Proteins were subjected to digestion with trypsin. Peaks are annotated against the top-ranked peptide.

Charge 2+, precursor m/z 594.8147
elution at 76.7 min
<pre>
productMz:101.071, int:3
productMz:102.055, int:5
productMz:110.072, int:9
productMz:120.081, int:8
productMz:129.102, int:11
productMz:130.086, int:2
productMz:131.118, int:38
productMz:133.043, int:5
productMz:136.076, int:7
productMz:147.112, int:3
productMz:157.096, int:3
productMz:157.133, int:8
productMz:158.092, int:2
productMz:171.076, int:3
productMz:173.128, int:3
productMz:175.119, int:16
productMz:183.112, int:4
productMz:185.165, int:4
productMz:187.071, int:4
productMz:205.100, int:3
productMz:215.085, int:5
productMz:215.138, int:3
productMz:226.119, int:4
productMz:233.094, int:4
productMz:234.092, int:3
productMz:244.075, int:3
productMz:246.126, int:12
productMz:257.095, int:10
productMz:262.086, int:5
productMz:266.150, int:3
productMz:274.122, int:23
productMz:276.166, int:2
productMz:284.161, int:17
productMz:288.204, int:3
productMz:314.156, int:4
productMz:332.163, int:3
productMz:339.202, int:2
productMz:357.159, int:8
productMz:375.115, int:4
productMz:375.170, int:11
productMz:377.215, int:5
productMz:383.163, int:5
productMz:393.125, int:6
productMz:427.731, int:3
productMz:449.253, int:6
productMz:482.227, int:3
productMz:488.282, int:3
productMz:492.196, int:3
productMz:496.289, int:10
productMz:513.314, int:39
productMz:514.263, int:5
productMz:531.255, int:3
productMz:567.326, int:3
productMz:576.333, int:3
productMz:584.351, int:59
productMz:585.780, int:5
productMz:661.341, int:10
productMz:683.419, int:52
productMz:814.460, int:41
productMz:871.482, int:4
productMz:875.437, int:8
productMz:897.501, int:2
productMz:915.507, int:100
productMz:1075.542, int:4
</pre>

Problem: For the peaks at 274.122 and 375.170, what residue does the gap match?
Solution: For a gap of 101.048, the match is threonine (T), with residue mass 101.048.

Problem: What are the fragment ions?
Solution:
y1: 175.12
y2: 288.20
y4: 513.31
y5: 584.35
y6: 683.42
y7: 814.46
y8: 915.51
y9: 1075.54
b2: 274.12
b3: 375.17
y1-17: 158.09
y4-17: 496.29
y5-17: 567.33
y8-18: 897.50
y8-18^2+: 449.25
b3-18: 357.16
a2: 246.13
int(TM-28): 205.10
int(TM-18): 215.09
int(PQ): 226.12
int(TM): 233.09
int(C[Carbamidomethyl]T-28): 234.09
int(C[Carbamidomethyl]T-18): 244.08
int(C[Carbamidomethyl]T): 262.09
int(TMV-18): 314.16
int(TMV): 332.16
int(PQL): 339.20
int(C[Carbamidomethyl]TM-18): 375.12
int(C[Carbamidomethyl]TM): 393.13
int(C[Carbamidomethyl]TMV): 492.20
imm. Q: 101.07
imm. C(cam): 133.04

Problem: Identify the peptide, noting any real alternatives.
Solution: LC[Carbamidomethyl]TMVAPQLR (99%)

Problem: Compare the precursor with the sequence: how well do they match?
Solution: Error -0.5 ppm vs. calculated m/z 594.8150.

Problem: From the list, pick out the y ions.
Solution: y1, y2, y4, y5, y6, y7, y8 and y9.

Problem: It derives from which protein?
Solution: Protein-cysteine N-palmitoyltransferase HHAT-like protein (Hhatl, Q9D1G3), residues 89 to 98.

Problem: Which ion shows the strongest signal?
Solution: You are looking at y8 at m/z 915.507, which corresponds to the last 8 residues (TMVAPQLR), charge 1+.